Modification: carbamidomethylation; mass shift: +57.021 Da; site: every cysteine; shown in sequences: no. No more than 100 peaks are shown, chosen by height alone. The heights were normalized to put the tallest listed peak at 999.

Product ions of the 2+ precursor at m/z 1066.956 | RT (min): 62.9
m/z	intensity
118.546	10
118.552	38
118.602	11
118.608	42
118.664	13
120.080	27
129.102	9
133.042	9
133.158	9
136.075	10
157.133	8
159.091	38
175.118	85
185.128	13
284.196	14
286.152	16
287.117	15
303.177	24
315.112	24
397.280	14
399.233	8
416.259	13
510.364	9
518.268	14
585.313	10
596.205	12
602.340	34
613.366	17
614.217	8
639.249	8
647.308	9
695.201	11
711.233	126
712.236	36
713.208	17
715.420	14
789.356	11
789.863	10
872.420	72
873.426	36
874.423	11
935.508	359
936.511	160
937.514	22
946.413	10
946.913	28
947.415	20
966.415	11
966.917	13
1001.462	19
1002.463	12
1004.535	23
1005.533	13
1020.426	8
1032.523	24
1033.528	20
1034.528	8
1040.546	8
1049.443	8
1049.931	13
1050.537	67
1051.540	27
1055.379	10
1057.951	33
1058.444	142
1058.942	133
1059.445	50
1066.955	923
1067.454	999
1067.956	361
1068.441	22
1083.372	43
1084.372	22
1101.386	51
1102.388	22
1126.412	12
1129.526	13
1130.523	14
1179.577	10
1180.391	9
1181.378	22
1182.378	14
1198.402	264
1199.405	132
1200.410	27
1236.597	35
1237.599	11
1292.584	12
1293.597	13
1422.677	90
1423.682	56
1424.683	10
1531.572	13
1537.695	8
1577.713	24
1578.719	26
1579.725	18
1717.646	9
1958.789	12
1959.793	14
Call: NSWGEDWGEDGYIWIQR + a sodium ion in place of a proton (+21.982 Da) (site open)
Confidence in the match: 90%
Protein: Maturing seed protein (P34, O64458)
Taxon: Glycine max
Observed mass: 2131.897 Da
Peak assignments: 136.075 (Y immonium), 159.091 (W immonium), 175.118 (y1), 286.152 (y2-NH3), 303.177 (y2), 399.233 (y3-NH3), 416.259 (y3), 585.313 (y4-NH3), 596.205 (b5), 602.340 (y4), 711.233 (b6), 712.236 (b6 iso1), 715.420 (y5), 935.508 (y7), 936.511 (y7 iso1), 937.514 (y7 iso2), 966.415 (y15++), 966.917 (y15++ iso1), 1032.523 (y8-H2O), 1033.528 (y8-H2O iso1), 1034.528 (y8-H2O iso2), 1050.537 (y8), 1051.540 (y8 iso1), 1055.379 (a9), 1057.951 (p-H2O++), 1058.444 (p-NH3++), 1058.942 (p-NH3++ iso1), 1059.445 (p-NH3++ iso2), 1066.955 (p++), 1067.454 (p++ iso1), 1067.956 (p++ iso2), 1083.372 (b9), 1084.372 (b9 iso1), 1179.577 (y9), 1180.391 (b10-H2O), 1181.378 (b10-NH3), 1182.378 (b10-NH3 iso1), 1198.402 (b10), 1199.405 (b10 iso1), 1200.410 (b10 iso2), 1236.597 (y10), 1237.599 (y10 iso1), 1422.677 (y11), 1423.682 (y11 iso1), 1424.683 (y11 iso2), 1531.572 (b13), 1537.695 (y12), 1717.646 (b14), 1958.789 (b16), 1959.793 (b16 iso1)

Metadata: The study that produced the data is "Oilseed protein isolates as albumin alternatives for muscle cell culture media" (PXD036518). The sample: organism: Glycine max; material: soybean protein isolate; extract: alkaline extraction, acid precipitation, soluble at pH 7.2, ultrafiltration 3 kDa. The sample was digested using trypsin. Setup: Orbitrap Exploris 480, HCD.